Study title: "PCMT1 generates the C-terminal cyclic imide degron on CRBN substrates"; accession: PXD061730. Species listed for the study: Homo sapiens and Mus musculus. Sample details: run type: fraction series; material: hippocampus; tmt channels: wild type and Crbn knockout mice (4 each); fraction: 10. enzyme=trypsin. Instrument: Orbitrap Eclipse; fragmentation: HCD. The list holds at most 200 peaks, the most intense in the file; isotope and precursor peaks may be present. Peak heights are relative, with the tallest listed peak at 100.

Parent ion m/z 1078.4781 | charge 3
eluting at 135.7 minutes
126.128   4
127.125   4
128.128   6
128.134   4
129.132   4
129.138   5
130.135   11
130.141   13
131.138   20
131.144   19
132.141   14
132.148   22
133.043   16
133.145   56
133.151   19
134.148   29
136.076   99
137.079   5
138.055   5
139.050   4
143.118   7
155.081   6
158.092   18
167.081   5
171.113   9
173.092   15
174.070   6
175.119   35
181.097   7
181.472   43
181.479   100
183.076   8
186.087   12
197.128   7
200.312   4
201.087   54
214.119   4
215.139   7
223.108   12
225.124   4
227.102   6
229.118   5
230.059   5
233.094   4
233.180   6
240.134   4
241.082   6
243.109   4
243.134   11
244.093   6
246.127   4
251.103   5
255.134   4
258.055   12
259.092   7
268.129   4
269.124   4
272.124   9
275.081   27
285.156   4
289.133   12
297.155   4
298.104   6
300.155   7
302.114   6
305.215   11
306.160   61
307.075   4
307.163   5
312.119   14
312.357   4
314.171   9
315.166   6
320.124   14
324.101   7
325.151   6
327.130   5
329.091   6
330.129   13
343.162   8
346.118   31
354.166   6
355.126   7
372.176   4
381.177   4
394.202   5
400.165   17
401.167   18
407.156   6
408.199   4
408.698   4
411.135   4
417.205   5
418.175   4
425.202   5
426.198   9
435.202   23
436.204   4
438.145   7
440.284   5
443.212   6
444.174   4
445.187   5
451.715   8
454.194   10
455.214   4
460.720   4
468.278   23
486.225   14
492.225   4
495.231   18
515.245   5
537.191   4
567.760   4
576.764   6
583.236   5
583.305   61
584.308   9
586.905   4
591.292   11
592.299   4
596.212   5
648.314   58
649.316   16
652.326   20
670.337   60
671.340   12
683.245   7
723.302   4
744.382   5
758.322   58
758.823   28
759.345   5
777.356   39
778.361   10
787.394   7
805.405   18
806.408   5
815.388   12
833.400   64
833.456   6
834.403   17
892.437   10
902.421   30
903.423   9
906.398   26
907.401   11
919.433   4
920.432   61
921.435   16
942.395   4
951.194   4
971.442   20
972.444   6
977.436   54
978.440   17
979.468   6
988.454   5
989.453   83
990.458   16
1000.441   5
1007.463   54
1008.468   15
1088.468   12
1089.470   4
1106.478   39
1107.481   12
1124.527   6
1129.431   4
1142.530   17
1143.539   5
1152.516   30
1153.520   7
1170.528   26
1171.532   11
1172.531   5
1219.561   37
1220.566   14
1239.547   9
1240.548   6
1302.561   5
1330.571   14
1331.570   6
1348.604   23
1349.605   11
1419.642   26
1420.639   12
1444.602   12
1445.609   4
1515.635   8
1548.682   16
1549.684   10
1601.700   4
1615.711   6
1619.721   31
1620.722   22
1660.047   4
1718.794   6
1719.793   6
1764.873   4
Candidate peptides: {"(+304.21)-YDSYSSYC(+57.02)NAVAEAEIEAEEGGVEMR": 0.99}
Chemical formula: C130[13C]7H206N32[15N]2O52S2
Explained intensity: 76%
Bond coverage: 23 of 25
Protein match: Sodium-dependent phosphate transporter 2 (Slc20a2, Q80UP8)
Position in protein: 431-456
Neutral mass: 3232.412 Da
Fragment assignments: 136.08 -> imm. Y, 989.45 -> b6-H2O, 833.40 -> b4, 306.16 -> y2, 583.31 -> b2, 920.43 -> b5, 670.34 -> b3, 648.31 -> y6, 133.15 -> reporter, 977.44 -> y9, 201.09 -> internal-AE, 1007.46 -> b6, 1106.48 -> y10, 777.36 -> y7, 1219.56 -> y11, 175.12 -> y1, 346.12 -> internal-C(+57.02)NA, 1619.72 -> y15, 902.42 -> b5-H2O, 1152.52 -> b7-H2O, 134.15 -> reporter, 275.08 -> internal-C(+57.02)N, 1170.53 -> b7, 1419.64 -> y13, 906.40 -> y8, 468.28 -> b1, 1348.60 -> y12, 435.20 -> y3, 1620.72 -> y15 13C, 132.15 -> reporter, 131.14 -> reporter, 652.33 -> b3-H2O, 131.14 -> reporter, 133.15 -> reporter, 805.41 -> a4, 158.09 -> y1-NH3, 401.17 -> internal-AEAE, 978.44 -> y9 13C, 834.40 -> b4 13C, 1142.53 -> a7, 649.32 -> y6 13C, 921.44 -> b5 13C, 1548.68 -> y14, 133.04 -> imm. C(cam), 990.46 -> b6-H2O 13C, 173.09 -> internal-AE-CO, 1008.47 -> b6 13C, 1220.57 -> y11 13C, 312.12 -> internal-EAE-H2O, 132.14 -> reporter, 130.14 -> reporter, 330.13 -> internal-EAE, 223.11 -> internal-SY-CO, 815.39 -> b4-H2O, 1088.47 -> y10-H2O, 671.34 -> b3 13C, 186.09 -> internal-NA, 1107.48 -> y10 13C, 1420.64 -> y13 13C, 289.13 -> y2-NH3, 1444.60 -> b9, 591.29 -> y5, 1349.61 -> y12 13C, 130.14 -> reporter, 907.40 -> y8 13C, 1171.53 -> b7 13C, 305.22 -> whole tag, 243.13 -> internal-EI, 1549.68 -> y14 13C, 892.44 -> a5, 778.36 -> y7 13C, 903.42 -> b5-H2O 13C, 272.12 -> internal-AEA, 314.17 -> internal-AEI, 171.11 -> internal-AV, 584.31 -> b2 13C, 183.08 -> internal-AE-H2O, 1515.64 -> b10, 343.16 -> internal-EGGV, 438.15 -> internal-YC(+57.02)N, 215.14 -> internal-EI-CO, 143.12 -> internal-AV-CO, 259.09 -> internal-EE, 324.10 -> internal-YC(+57.02), 1153.52 -> b7-H2O 13C, 300.16 -> internal-VAE, 1718.79 -> y16, 244.09 -> internal-EGG, 128.13 -> reporter, 443.21 -> internal-EAEI, 354.17 -> internal-EIE-H2O, 979.47 -> a6, 241.08 -> internal-EE-H2O, 1719.79 -> y16 13C, 229.12 -> internal-VE, 251.10 -> internal-SY, 307.16 -> y2 13C, 137.08 -> imm. Y 13C, 759.35 -> y7-H2O, 445.19 -> y8-NH3++, 806.41 -> a4 13C, 1172.53 -> b7 13C2, 440.28 -> a1, 1143.54 -> a7 13C, 129.14 -> reporter, 126.13 -> reporter, 285.16 -> internal-NAV, 1089.47 -> y10-H2O 13C, 127.13 -> reporter, 233.09 -> internal-SY-H2O, 1445.61 -> b9 13C, 418.18 -> y3-NH3, 214.12 -> internal-GGV, 1601.70 -> y15-H2O, 411.14 -> internal-SYC(+57.02), 372.18 -> internal-EIE, 128.13 -> reporter, 129.13 -> reporter, 436.20 -> y3 13C, 592.30 -> y5 13C, 225.12 -> internal-EI-H2O